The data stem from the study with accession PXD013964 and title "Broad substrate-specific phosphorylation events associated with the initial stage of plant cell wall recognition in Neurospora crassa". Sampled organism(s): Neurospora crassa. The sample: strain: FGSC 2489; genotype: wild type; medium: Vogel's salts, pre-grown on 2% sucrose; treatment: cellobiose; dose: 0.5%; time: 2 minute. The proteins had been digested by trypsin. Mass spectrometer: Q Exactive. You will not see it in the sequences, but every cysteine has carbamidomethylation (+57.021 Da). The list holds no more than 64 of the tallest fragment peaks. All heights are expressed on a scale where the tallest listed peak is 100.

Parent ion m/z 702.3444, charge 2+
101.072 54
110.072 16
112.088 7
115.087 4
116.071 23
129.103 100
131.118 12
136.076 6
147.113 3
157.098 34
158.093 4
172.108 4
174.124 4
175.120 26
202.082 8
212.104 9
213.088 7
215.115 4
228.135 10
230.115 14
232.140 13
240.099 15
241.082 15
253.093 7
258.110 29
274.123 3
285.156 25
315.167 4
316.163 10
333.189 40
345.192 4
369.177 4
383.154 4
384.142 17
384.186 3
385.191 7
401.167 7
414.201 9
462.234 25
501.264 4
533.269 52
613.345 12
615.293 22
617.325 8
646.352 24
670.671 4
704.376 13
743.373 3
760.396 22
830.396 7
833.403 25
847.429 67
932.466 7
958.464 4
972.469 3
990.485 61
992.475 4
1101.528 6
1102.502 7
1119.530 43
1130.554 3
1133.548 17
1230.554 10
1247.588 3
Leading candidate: GVQEE(me)SNLAETGR
Confidence: 0.90
Calculated monoisotopic mass: 1402.6688 Da | Bond coverage: 11 of 12 | Protein: ATP synthase subunit alpha, mitochondrial (atp-1, P37211) | Residues: 59-71 | Measured neutral mass: 1402.674 Da
Peak labels:
- 129.103: a2
- 847.429: y8
- 990.485: y9
- 101.072: imm. Q
- 533.269: y5
- 1119.530: y10
- 333.189: y3
- 157.098: b2
- 258.110: internal QE
- 175.120: y1
- 462.234: y4
- 285.156: b3
- 646.352: y6
- 760.396: y7
- 615.293: y11-H2O 2+
- 240.099: internal QE-H2O
- 230.115: internal QE-CO
- 232.140: y2
- 1230.554: y11-NH3
- 228.135: internal VQ
- 316.163: y3-NH3
- 414.201: b4
- 202.082: internal SN
- 830.396: y8-NH3
- 1102.502: y10-NH3
- 401.167: internal QEE(me)
- 112.088: imm. R-NH3
- 1101.528: y10-H2O
- 158.093: y1-NH3
- 383.154: internal QEE(me)-H2O
- 215.115: y2-NH3
- 315.167: y6-NH3 2+
- 972.469: y9-H2O
- 1247.588: y11
- 743.373: y7-NH3